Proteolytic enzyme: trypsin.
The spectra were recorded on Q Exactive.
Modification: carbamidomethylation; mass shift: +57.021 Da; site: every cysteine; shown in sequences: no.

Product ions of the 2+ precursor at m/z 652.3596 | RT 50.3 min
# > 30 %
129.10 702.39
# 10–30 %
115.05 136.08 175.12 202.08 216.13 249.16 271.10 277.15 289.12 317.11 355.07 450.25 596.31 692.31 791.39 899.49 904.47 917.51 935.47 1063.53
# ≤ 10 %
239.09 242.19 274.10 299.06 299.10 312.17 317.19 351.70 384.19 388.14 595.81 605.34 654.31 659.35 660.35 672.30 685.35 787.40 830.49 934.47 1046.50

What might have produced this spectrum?
1) LKQFQGAVDAAR: 99%

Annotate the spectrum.
175.12 [y1], 242.19 [b2], 317.19 [y3], 351.70 [b6++], 595.81 [y11++], 659.35 [y7], 702.39 [b6], 787.40 [y8], 934.47 [y9]